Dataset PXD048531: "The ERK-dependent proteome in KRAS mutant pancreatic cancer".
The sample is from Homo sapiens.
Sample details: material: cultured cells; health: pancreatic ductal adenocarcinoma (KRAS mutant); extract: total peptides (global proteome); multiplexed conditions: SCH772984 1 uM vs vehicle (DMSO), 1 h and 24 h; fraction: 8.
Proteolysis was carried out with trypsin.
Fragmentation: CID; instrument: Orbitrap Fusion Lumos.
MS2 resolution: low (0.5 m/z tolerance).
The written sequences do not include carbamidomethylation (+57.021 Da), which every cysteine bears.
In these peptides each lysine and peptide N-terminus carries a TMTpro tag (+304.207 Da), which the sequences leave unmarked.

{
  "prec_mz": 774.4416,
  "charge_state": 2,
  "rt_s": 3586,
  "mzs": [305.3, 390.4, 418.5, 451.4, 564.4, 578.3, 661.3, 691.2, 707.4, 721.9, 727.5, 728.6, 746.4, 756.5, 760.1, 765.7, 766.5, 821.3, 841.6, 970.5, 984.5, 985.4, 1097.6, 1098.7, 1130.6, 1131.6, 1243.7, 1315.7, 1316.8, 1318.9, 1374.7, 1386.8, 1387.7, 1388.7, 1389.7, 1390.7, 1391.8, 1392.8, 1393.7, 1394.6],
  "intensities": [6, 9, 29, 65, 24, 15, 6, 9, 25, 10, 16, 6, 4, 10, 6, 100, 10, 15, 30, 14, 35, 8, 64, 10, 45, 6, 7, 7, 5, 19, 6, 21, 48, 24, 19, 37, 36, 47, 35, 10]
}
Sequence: LCENYIK
Match confidence: high, 99%
PTMs: only the fixed ones | Theoretical neutral mass: 1546.8674 Da | Precursor error: +0.8 ppm | Intensity explained: 58% | Bond coverage: 6 of 6 | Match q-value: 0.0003 | Protein match: Protein unc-45 homolog A (UNC45A, Q9H3U1) | Species: Homo sapiens | Residues whose order the peaks leave open: none
Assignments: 451.4 y1, 564.4 y2, 727.5 y3, 841.6 y4, 970.5 y5, 1130.6 y6, 418.5 b1, 578.3 b2, 707.4 b3, 821.3 b4, 984.5 b5, 1097.6 b6, 390.4 a1, 765.7 precursor-H2O^2, 728.6 y3 iso1, 985.4 b5 iso1, 1098.7 b6 iso1, 1131.6 y6 iso1